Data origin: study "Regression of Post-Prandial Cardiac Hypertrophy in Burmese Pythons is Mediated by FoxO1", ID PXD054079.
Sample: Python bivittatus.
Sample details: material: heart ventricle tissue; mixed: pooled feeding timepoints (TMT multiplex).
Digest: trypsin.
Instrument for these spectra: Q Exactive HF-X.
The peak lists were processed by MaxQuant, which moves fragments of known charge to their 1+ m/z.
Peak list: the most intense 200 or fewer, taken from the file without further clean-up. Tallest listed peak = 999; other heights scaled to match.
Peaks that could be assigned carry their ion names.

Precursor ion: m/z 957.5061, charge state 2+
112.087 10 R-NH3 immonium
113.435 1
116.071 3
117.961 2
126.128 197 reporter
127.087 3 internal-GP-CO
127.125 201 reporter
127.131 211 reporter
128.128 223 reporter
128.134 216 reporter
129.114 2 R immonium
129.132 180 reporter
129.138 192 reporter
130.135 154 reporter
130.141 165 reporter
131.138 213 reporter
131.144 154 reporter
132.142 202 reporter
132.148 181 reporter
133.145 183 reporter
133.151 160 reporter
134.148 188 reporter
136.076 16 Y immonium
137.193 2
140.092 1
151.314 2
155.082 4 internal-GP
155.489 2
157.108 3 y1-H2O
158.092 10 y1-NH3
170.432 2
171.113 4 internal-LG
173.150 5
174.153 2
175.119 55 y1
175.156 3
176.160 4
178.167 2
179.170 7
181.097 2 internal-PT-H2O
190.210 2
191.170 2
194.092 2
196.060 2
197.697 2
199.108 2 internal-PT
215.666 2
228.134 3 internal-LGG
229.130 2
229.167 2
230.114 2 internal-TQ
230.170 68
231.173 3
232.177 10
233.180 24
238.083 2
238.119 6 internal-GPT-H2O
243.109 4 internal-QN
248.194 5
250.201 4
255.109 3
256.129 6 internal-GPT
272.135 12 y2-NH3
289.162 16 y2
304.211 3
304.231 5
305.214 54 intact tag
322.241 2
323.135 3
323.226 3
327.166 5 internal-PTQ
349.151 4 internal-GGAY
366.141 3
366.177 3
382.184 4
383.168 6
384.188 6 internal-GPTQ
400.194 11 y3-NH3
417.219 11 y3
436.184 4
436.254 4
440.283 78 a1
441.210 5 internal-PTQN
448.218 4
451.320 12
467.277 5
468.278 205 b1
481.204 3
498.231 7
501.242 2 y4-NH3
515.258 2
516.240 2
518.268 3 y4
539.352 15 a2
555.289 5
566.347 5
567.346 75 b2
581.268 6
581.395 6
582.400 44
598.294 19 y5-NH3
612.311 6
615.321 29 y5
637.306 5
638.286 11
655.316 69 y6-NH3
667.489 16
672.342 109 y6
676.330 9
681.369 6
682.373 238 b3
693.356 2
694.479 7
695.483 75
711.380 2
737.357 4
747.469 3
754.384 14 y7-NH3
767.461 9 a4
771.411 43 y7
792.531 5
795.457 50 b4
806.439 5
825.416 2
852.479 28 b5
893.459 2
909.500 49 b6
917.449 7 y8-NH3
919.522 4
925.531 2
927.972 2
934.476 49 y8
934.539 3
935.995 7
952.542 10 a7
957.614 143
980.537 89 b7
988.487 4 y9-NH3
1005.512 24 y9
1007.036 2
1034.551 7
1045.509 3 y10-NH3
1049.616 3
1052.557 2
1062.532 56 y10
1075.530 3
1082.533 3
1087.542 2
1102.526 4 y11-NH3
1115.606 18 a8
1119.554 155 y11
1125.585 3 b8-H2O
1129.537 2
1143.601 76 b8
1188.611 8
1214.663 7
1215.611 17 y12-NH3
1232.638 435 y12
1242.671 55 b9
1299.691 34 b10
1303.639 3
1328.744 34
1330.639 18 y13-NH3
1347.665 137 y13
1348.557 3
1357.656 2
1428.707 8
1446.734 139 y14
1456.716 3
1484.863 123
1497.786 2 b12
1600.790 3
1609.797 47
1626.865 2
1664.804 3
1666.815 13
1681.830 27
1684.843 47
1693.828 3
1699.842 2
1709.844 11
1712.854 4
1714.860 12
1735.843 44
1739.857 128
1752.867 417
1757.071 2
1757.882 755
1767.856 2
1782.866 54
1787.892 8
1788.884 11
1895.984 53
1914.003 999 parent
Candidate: (+304.21)-YVDLGGAYVGPTQNR (confidence 0.99)
Molecular formula: C79[13C]7H133N21[15N]2O26 | Matched intensity: 73% | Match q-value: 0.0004 | Protein: Amine oxidase [flavin-containing] B (LOC103052842, A0A9F2R2R0) | Location: 56-70 | Species: Python bivittatus